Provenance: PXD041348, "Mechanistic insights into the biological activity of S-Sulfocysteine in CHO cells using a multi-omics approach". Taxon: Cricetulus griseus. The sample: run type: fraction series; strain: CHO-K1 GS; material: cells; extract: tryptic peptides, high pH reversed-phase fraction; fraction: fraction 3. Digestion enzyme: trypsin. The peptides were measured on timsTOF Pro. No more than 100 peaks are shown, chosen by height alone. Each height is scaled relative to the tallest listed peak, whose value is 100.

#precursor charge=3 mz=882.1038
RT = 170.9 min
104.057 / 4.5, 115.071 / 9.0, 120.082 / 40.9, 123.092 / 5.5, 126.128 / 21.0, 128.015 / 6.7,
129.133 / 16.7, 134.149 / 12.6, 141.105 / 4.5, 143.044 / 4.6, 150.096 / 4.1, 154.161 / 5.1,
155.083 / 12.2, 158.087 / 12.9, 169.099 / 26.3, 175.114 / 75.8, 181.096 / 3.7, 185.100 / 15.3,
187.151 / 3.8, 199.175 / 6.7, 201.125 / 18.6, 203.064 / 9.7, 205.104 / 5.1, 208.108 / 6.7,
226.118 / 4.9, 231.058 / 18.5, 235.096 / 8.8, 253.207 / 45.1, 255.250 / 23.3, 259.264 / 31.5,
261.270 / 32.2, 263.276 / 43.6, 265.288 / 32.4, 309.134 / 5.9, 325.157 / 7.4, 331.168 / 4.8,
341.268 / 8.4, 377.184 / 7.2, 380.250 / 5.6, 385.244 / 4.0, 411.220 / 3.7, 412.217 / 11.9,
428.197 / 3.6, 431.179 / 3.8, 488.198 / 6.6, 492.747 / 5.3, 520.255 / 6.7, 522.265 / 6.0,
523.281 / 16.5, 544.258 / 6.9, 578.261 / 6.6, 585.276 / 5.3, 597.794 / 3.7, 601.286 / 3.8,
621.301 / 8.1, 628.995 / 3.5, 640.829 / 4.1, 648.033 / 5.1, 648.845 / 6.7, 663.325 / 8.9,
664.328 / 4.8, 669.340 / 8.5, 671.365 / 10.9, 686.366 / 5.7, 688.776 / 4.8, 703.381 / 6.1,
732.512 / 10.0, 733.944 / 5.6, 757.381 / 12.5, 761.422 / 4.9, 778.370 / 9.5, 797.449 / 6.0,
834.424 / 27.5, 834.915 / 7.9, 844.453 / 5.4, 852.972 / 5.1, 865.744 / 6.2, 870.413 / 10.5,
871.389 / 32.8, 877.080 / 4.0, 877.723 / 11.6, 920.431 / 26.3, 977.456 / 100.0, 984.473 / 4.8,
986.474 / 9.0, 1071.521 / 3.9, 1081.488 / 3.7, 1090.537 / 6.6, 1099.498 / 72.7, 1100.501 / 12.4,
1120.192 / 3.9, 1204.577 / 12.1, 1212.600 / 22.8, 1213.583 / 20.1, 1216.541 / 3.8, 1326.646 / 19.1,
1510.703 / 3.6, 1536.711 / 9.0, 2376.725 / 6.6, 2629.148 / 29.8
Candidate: [+304.2071]-GC[+57.0215]FSDLDLIDNLGPAMMLSDR
P(correct): 90%
Alternative assignments: n/a
Formula: C106[13C]7H183N27[15N]2O37S3
Calculated mass: 2643.2667 Da
Precursor mass error: +8.6 ppm
Share of listed intensity explained: 33%
Backbone bonds with an ion: 12 of 20
Interpreted peaks:
120.082 imm F
126.128 tag reporter
129.133 tag reporter
134.149 tag reporter
226.118 internal GPA
377.184 y3+
431.179 internal SDLD
522.265 b2+
544.258 internal PAMML
621.301 y5+
669.340 b3+
871.389 b5+
920.431 y8+
977.456 y9+
984.473 b6+
1081.488 b7-H2O+
1090.537 y10+
1099.498 b7+
1100.501 b7+ 13C
1204.577 y11+
1212.600 b8+
1536.711 b11-H2O+